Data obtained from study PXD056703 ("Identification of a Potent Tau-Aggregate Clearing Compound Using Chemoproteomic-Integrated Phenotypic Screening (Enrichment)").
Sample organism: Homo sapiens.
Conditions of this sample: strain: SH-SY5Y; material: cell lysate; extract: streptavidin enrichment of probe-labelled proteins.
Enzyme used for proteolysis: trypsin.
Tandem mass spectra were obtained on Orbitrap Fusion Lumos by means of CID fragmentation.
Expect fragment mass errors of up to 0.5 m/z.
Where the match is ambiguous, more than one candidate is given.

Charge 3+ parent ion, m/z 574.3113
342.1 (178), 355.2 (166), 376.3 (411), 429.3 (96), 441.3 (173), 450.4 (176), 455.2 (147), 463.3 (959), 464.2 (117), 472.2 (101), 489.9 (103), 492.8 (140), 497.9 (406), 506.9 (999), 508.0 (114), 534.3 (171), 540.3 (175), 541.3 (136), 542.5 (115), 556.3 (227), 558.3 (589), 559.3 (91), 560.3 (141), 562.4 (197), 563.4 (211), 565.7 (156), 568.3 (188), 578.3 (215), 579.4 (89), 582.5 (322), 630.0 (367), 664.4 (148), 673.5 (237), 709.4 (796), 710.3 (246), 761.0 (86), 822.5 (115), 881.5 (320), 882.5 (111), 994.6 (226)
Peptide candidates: {"EAK(tmt)PDELMDSK(tmt)": "secure"}
Error: +0.1 ppm; Intensity explained: 79%; Bond coverage: 7 of 10; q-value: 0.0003; Protein: Vesicle-associated membrane protein-associated protein A (VAPA, Q9P0L0); Residues: 115-125; Species: Homo sapiens
Fragment annotation:
* 355.2 = y4 2+
* 376.3 = y1
* 441.3 = b6-H2O 2+
* 450.4 = b6 2+
* 463.3 = y2
* 464.2 = y2 iso1
* 497.9 = b7-H2O 2+
* 506.9 = b7 2+
* 540.3 = b3-H2O
* 558.3 = b3
* 559.3 = b3 iso1
* 560.3 = y3-H2O
* 563.4 = b8-H2O 2+
* 568.3 = parent-H2O 3+
* 578.3 = y3
* 579.4 = y3 iso1
* 582.5 = y8 2+
* 630.0 = b9 2+
* 664.4 = b10-H2O 2+
* 673.5 = b10 2+
* 709.4 = y4
* 710.3 = y4 iso1
* 761.0 = y9 2+
* 822.5 = y5
* 881.5 = b6-H2O
* 882.5 = b6-H2O iso1